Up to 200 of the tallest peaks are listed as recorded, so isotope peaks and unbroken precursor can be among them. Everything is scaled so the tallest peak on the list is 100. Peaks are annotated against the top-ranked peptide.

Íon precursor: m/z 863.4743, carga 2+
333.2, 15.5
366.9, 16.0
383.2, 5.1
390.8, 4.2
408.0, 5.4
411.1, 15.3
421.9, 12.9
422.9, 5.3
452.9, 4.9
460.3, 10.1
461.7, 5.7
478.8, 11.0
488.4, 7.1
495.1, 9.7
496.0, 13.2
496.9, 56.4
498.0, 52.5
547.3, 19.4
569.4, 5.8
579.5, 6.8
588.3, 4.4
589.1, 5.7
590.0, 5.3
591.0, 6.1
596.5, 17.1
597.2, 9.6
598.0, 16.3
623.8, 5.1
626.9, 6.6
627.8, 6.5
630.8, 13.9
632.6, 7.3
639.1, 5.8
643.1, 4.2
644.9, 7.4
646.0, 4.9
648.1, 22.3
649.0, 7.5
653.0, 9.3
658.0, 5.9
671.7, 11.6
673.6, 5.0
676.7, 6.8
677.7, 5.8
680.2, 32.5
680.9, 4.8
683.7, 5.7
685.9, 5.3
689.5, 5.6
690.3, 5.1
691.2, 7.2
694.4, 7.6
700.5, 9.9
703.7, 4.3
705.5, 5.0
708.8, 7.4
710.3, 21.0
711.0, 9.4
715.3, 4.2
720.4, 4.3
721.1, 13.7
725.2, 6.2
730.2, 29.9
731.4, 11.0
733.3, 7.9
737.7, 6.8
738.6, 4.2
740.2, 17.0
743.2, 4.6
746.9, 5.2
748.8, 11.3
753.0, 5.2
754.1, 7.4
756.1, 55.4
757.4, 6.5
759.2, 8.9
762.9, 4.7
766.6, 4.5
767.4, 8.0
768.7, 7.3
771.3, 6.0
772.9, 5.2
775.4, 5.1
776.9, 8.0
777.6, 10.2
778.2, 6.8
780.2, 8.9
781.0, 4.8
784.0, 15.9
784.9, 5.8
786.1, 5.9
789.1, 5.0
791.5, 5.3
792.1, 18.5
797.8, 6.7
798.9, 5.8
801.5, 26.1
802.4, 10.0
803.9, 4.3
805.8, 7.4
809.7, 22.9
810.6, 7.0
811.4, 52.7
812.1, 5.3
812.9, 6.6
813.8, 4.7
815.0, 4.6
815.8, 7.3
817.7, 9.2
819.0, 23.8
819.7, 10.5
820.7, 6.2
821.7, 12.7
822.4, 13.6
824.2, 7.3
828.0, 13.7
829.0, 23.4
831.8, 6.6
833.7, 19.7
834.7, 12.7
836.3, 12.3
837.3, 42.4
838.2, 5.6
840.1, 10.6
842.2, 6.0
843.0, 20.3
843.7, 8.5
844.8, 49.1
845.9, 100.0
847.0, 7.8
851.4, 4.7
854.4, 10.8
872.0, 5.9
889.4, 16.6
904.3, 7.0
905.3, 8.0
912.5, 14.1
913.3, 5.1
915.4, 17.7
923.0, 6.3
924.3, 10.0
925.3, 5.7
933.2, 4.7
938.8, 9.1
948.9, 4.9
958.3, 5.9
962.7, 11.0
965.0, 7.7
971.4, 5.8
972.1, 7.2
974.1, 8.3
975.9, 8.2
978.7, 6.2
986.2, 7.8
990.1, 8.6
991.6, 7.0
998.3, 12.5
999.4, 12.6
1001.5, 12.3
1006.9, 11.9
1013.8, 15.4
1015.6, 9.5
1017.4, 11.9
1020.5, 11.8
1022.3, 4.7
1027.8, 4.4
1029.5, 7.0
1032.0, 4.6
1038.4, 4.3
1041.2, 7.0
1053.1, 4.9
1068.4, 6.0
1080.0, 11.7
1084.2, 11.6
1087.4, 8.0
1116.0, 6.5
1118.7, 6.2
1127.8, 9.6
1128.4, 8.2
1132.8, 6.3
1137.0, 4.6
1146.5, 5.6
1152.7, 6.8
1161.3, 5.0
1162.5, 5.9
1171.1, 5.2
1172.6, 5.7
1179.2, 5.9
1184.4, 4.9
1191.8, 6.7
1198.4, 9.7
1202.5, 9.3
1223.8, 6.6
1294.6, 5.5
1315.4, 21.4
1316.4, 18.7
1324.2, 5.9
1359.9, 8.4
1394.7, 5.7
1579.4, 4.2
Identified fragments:
333.2: y2 +WK
547.3: y4 +DV
710.3: y5 +Y
811.4: y6 +T
924.3: y7 +L
1087.4: y8 +Y
1202.5: y9 +D
1315.4: y10 +I
411.1: b4
915.4: b8
1294.6: b11 +TYD
854.4: prec-18(2+)
925.3: y7 M+1
1316.4: y10 M+1
Best candidate: IALIIDYLTYDVWK (confidence 90%)
Theoretical neutral mass: 1724.9389 Da
Cleavages seen: 9 of 13
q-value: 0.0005
Measured neutral mass: 1724.934 Da
Residues whose order the peaks leave open: I1-I4, W13-K14

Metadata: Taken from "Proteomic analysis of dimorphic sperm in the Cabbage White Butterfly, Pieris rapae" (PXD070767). The sample was obtained from Pieris rapae rapae. Conditions of this sample: health: wild-caught adult male. Proteins were cut into peptides with trypsin. The mass spectrometer used was Orbitrap Fusion Lumos, with CID as the fragmentation method. The fragment scans are low resolution (about ±0.5 m/z).